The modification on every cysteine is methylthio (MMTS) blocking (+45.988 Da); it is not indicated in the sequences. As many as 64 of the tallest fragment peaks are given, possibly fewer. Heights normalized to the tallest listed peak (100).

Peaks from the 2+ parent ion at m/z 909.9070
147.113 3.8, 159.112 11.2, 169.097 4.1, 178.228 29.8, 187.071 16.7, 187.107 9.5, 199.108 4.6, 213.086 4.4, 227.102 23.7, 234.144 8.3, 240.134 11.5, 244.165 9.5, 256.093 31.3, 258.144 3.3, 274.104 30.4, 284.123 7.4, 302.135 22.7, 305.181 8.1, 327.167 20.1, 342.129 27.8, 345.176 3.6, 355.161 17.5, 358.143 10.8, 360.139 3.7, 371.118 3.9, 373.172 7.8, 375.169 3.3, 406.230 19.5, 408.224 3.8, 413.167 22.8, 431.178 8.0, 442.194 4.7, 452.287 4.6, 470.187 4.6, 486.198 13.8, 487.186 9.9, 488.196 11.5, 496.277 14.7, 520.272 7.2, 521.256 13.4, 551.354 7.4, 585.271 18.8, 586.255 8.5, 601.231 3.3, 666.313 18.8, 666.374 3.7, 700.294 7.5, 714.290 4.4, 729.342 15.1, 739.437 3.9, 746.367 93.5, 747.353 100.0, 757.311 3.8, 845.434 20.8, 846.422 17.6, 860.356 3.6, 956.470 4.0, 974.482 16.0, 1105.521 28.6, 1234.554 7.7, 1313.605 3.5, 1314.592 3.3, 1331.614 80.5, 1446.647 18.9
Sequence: ADSVDPEMQVPEN[Deamidated]TASK
Reliability: 0.70
Runners-up: ADSVDPEMQ[Deamidated]VPENTASK (0.25)
These differ only in where the modification sits.
Organism: Mus musculus | Measured neutral mass: 1817.799 Da
Peaks accounted for, assuming the first:
| m/z | ion |
|---|---|
| 147.113 | y1 |
| 234.144 | y2 |
| 305.181 | y3 |
| 406.230 | y4 |
| 521.256 | y5 |
| 747.353 | y7 |
| 846.422 | y8 |
| 974.482 | y9 |
| 1105.521 | y10 |
| 1234.554 | y11 |
| 1331.614 | y12 |
| 666.313 | y12²⁺ |
| 1446.647 | y13 |
| 187.071 | b2 |
| 274.104 | b3 |
| 373.172 | b4 |
| 488.196 | b5 |
| 714.290 | b7 |
| 729.342 | y7-H2O |
| 956.470 | y9-H2O |
| 1313.605 | y12-H2O |
| 1314.592 | y12-NH3 |
| 256.093 | b3-H2O |
| 355.161 | b4-H2O |
| 470.187 | b5-H2O |
| 345.176 | a4 |
| 159.112 | SV-CO internal |
| 169.097 | SV-H2O internal |
| 187.107 | SV internal |
| 199.108 | PE-CO internal |
| 213.086 | DP internal |
| 227.102 | PE internal |
| 284.123 | DSV-H2O internal |
| 302.135 | DSV internal |
| 342.129 | DPE internal |
| 358.143 | PEM internal |
| 486.198 | PEMQ internal |
| 585.271 | PEMQV internal |

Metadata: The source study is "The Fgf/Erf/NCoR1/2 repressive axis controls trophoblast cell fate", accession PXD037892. The sample material stems from Mus musculus. Recorded for this sample: strain: TSGFP trophoblast stem cell line; material: trophoblast stem cells; genotype: Tbl1x-3xFlag overexpression; treatment: PD0325901; dose: 3 µM; extract: anti-FLAG co-immunoprecipitation of nuclear extract, on-bead digest; method: Orbitrap Fusion Lumos. Protein cleavage by trypsin. Acquired with HCD fragmentation.